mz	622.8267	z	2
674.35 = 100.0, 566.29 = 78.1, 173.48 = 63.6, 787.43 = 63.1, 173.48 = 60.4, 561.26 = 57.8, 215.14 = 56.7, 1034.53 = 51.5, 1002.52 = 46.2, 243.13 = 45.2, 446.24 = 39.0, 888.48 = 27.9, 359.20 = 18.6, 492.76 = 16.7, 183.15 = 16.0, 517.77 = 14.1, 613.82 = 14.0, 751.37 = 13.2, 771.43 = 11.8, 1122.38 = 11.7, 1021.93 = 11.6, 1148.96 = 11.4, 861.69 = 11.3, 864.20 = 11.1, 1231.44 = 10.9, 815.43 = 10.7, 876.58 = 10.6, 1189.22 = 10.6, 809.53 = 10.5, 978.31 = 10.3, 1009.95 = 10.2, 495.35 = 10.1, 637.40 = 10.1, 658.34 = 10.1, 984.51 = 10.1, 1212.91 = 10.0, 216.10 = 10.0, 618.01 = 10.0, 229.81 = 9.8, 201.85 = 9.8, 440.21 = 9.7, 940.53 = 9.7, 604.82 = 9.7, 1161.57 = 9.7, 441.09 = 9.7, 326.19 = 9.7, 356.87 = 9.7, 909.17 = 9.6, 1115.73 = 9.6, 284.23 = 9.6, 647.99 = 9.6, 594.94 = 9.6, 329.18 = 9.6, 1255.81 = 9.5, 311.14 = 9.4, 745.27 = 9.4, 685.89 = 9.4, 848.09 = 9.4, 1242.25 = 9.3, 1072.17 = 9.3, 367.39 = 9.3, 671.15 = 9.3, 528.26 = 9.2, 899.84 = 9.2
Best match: LENTLLDSSPR
Certainty: 0.99
PTMs: none | Elemental formula: C52H89N15O20 | Theoretical neutral mass: 1243.6408 Da | Explained intensity: 42% | Cleavages seen: 7 of 10 | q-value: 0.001 | From protein: Sulfur stress regulator (Sac3, Q9ZSM9) | Protein positions: 145-155 | Species: Chlamydomonas reinhardtii | Observed mass: 1243.639 Da | Order not fixed by the main ion series: L1-E2, S9-R11
Fragment matches: 215.14 = a2+ | 216.10 = internal NT | 243.13 = b2+ | 329.18 = a3+ | 359.20 = y3+ | 440.21 = b4-H2O+ | 446.24 = y4+ | 492.76 = y9-H2O++ | 561.26 = y5+ | 613.82 = precursor-H2O++ | 674.35 = y6+ | 787.43 = y7+ | 888.48 = y8+ | 984.51 = y9-H2O+ | 1002.52 = y9+

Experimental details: Sample species: Chlamydomonas reinhardtii. The sample: material: soluble secretome of mating gametes; extract: SDS-PAGE gel slice, tryptic digest. The proteins were cleaved with trypsin. Fragmentation was carried out by HCD, with Orbitrap Fusion as the instrument.